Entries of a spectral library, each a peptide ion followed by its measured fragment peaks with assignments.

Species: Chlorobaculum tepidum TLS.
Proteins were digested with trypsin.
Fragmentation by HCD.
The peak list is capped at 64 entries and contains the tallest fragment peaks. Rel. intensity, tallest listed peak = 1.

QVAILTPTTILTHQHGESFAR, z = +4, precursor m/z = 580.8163
847.93 | 1.00 y15(2+)
803.38 | 0.94 y7
666.32 | 0.71 y6
585.28 | 0.65 y10(2+)
931.44 | 0.65 y8
200.14 | 0.65 a2
998.53 | 0.65
748.88 | 0.62 y13(2+)
183.11 | 0.58
799.41 | 0.57 y14(2+)
641.82 | 0.55 y11(2+)
565.96 | 0.50
215.14 | 0.50 int LT
1068.50 | 0.49 y9
698.36 | 0.45 y12(2+)
394.25 | 0.43 b4-H2O
534.75 | 0.42 y9(2+)
282.14 | 0.40 b3-NH3
1169.55 | 0.40 y10
228.13 | 0.34 b2
608.38 | 0.31 b6-H2O
480.26 | 0.31 y4
395.23 | 0.28 b4-NH3
187.14 | 0.28 int LT-CO
367.23 | 0.27
839.43 | 0.26 y15-NH3(2+)
185.13 | 0.26 int AI
949.44 | 0.25
185.16 | 0.23
210.12 | 0.23 b2-H2O
507.33 | 0.23 b5-H2O
281.16 | 0.23 b3-H2O
838.93 | 0.22 y15-H2O(2+)
1282.63 | 0.22 y11
590.36 | 0.22
739.88 | 0.21 y13-H2O(2+)
970.53 | 0.21
599.31 | 0.20 y16(3+)
457.22 | 0.20 y8-H2O(2+)
199.11 | 0.20 int TP
565.63 | 0.20 y15(3+)
181.10 | 0.19 int TP-H2O
898.45 | 0.19 y16(2+)
633.31 | 0.19 y11-NH3(2+)
786.37 | 0.18
299.17 | 0.18 b3
914.41 | 0.18 y8-NH3
885.44 | 0.18
298.18 | 0.18
1002.28 | 0.17
946.49 | 0.16 y17-NH3(2+)
553.62 | 0.16
804.91 | 0.16
784.84 | 0.15
300.15 | 0.15 int TPT
478.27 | 0.15
790.40 | 0.15 y14-H2O(2+)
626.38 | 0.15 b6
689.85 | 0.14 y12-NH3(2+)
182.13 | 0.14
493.59 | 0.14
393.22 | 0.14 y3
396.19 | 0.13
707.82 | 0.13
Assignment confidence: 99%

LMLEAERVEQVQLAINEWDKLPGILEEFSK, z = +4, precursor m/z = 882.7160
1019.54 | 1.00 y9
217.14 | 0.69 a2
245.13 | 0.46 b2
1199.61 | 0.18 b10
1182.61 | 0.17
752.38 | 0.17 y6
1071.55 | 0.16 b9
1132.62 | 0.16 y10
1054.55 | 0.15
243.13 | 0.15 int LE
234.14 | 0.14 y2
955.48 | 0.12
381.21 | 0.12 y3
1298.68 | 0.12 b11
228.13 | 0.12 int QV
1366.73 | 0.12
268.17 | 0.11 int LPG
244.09 | 0.11 int NE
510.26 | 0.11 y4
922.49 | 0.11 y8
842.40 | 0.10
1375.74 | 0.09 y12
357.18 | 0.09 int VEQ
1260.72 | 0.09 y11
1001.53 | 0.08 y9-H2O
1426.73 | 0.08 b12
639.34 | 0.08 int PGILEE
1610.85 | 0.08 b14
1480.80 | 0.08
226.12 | 0.08
381.25 | 0.08 int LPGI
1095.58 | 0.07
1053.56 | 0.07
591.81 | 0.07
827.43 | 0.07
639.30 | 0.07 y5
970.50 | 0.07
940.49 | 0.07
1270.68 | 0.07 a11
428.21 | 0.06 int AINE
902.96 | 0.06 y15(2+)
545.20 | 0.06 int NEWD
215.14 | 0.06 int LE-CO
995.02 | 0.06 y17(2+)
1052.06 | 0.06
1723.92 | 0.06
853.43 | 0.06
1069.52 | 0.06
960.00 | 0.06
865.46 | 0.06 y7
1561.82 | 0.06 y13
600.31 | 0.06 b10(2+)
942.50 | 0.06 b8
786.39 | 0.05
1026.55 | 0.05
1295.68 | 0.05
652.33 | 0.05
1479.81 | 0.05
1139.59 | 0.05
1039.50 | 0.05
713.36 | 0.05
941.47 | 0.05
852.42 | 0.05
313.19 | 0.05 int QLA
Assignment confidence: 99%

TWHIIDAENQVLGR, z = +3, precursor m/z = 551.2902
345.22 | 1.00 y3
444.29 | 0.66 y4
425.19 | 0.46 b3
232.14 | 0.34 y2
538.28 | 0.27 b4
686.39 | 0.25 y6
572.35 | 0.22 y5
523.37 | 0.21
766.39 | 0.20 b6
966.47 | 0.19 b8
837.43 | 0.18 b7
651.36 | 0.18 b5
555.33 | 0.13 y5-NH3
226.08 | 0.13
251.15 | 0.10 int HI
669.37 | 0.09 y6-NH3
326.18 | 0.09 b5(2+)
223.16 | 0.09 int HI-CO
215.11 | 0.08 y2-NH3
479.26 | 0.08 int HIID
243.11 | 0.07 int NQ
462.27 | 0.07
328.20 | 0.06 y3-NH3
680.34 | 0.06
277.67 | 0.06
217.13 | 0.06
245.13 | 0.06
438.28 | 0.05
1080.51 | 0.05 b9
798.41 | 0.05 y7-NH3
724.34 | 0.05
781.38 | 0.05
260.14 | 0.04 a2
294.18 | 0.04
510.28 | 0.04 a4
201.09 | 0.04 int AE
297.16 | 0.04
819.41 | 0.04 b7-H2O
815.44 | 0.04 y7
280.13 | 0.04
679.34 | 0.04
364.23 | 0.04 int HII
1191.55 | 0.04 b10-NH3
187.07 | 0.04 int DA
229.12 | 0.03 int ID
407.18 | 0.03 b3-H2O
533.27 | 0.03
809.43 | 0.03 a7
316.11 | 0.03 int DAE
623.37 | 0.03 a5
391.16 | 0.03
410.21 | 0.03 b7-H2O(2+)
665.34 | 0.03
278.12 | 0.03
183.11 | 0.03
938.47 | 0.03 a8
312.19 | 0.03
337.11 | 0.03
263.10 | 0.03
185.16 | 0.03
454.28 | 0.03
409.17 | 0.03
534.25 | 0.02
697.36 | 0.02
Assignment confidence: 99%

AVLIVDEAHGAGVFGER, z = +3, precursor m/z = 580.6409
792.40 | 1.00 y8
672.32 | 0.68 y13(2+)
845.45 | 0.66
932.48 | 0.57
929.46 | 0.47 y9
199.18 | 0.40 int LI-CO
228.13 | 0.37 int AGV
728.86 | 0.36 y14(2+)
465.23 | 0.35 y9(2+)
200.14 | 0.34
622.79 | 0.31 y12(2+)
785.40 | 0.29 y15(2+)
284.20 | 0.27 b3
1000.50 | 0.21 y10
227.18 | 0.19 int LI
1244.56 | 0.19 y12
664.34 | 0.18 y6
635.31 | 0.14
735.38 | 0.13 y7
211.11 | 0.13
1343.63 | 0.12 y13
565.27 | 0.12 y11(2+)
423.23 | 0.12
861.40 | 0.11
185.16 | 0.11 int VL-CO
524.25 | 0.11
552.24 | 0.10
748.40 | 0.10
330.17 | 0.09
183.11 | 0.09
315.17 | 0.09
731.44 | 0.09
431.20 | 0.09
505.20 | 0.08
556.27 | 0.08 y11-H2O(2+)
500.75 | 0.08 y10(2+)
1129.54 | 0.08 y11
344.15 | 0.08 int VDE
316.11 | 0.07 int DEA
508.25 | 0.07 y4
239.18 | 0.07
213.16 | 0.07 int VL
217.08 | 0.07
321.16 | 0.07
806.40 | 0.07
665.33 | 0.06
215.10 | 0.06 int VD
361.18 | 0.06 y3
522.23 | 0.06
562.30 | 0.06
201.12 | 0.06
451.26 | 0.05
298.14 | 0.05
528.27 | 0.05
764.35 | 0.05
1055.56 | 0.05
719.86 | 0.05 y14-H2O(2+)
183.15 | 0.05
845.36 | 0.05
209.10 | 0.05 int AH
256.13 | 0.05
467.22 | 0.04
304.16 | 0.04 y2
243.13 | 0.04
Assignment confidence: 99%